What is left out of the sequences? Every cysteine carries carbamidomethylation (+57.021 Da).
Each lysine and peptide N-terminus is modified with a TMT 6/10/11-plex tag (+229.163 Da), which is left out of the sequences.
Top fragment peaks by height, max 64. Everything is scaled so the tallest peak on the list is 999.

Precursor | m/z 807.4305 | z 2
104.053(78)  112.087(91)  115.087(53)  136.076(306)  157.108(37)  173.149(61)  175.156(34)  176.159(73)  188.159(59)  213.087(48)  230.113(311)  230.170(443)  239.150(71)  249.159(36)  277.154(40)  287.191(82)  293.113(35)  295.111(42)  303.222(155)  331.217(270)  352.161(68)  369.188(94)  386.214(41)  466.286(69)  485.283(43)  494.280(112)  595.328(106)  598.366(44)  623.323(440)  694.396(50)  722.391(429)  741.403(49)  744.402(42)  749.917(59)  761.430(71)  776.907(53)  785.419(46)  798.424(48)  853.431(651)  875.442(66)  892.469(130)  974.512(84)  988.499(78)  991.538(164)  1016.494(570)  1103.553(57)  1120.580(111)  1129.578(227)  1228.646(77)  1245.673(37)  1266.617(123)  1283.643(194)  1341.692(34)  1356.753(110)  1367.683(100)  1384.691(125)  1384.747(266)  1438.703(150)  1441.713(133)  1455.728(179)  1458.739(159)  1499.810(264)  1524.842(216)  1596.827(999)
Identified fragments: 230.113 -> y2 +PN; 386.214 -> y3 +R; 485.283 -> y4 +V; 598.366 -> y5 +I; 761.430 -> y6 +Y; 892.469 -> y7 +M; 991.538 -> y8 +V; 1120.580 -> y9 +E; 1283.643 -> y10 +Y; 331.217 -> b1 +T; 494.280 -> b2 +Y; 623.323 -> b3 +E; 722.391 -> b4 +V; 853.431 -> b5 +M; 1016.494 -> b6 +Y; 1129.578 -> b7 +I; 1228.646 -> b8 +V; 1384.747 -> b9 +R; 741.403 -> b10^2 +P; 213.087 -> y2-NH3; 369.188 -> y3-NH3; 744.402 -> y6-NH3; 875.442 -> y7-NH3; 974.512 -> y8-NH3; 1103.553 -> y9-NH3; 1266.617 -> y10-NH3; 303.222 -> a1; 466.286 -> a2; 595.328 -> a3; 694.396 -> a4; 988.499 -> a6; 1356.753 -> a9; 798.424 -> prec-H2O^2; 249.159 -> internal YI-CO; 277.154 -> internal YI; 293.113 -> internal YE; 295.111 -> internal MY; 104.053 -> immonium M; 112.087 -> immonium R-NH3; 136.076 -> immonium Y; 230.170 -> intact tag
Top hit: TYEVMYIVRPN - 0.99
Formula: C71[13C]4H117N16[15N]O20S | Error: -1.3 ppm | Intensity explained: 67% | Backbone bonds with an ion: 10 of 10 | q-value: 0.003 | Source protein: Small ribosomal subunit protein bS6 (rpsF, P66595) | Residues: 3-13 | Protein's organism: Staphylococcus aureus | Precursor neutral mass: 1612.846 Da | Termini: one end was not made by the enzyme | Order taken from the database: none

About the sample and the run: Sample: Staphylococcus aureus. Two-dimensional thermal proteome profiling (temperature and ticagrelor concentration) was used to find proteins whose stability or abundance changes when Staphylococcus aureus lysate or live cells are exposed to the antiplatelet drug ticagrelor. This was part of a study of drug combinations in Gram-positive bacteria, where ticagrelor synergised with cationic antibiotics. Conditions of this sample: tmt mix: ticagrelor doses and temperatures (2D thermal proteome profiling). Digested with trypsin. Spectra were acquired on Q Exactive.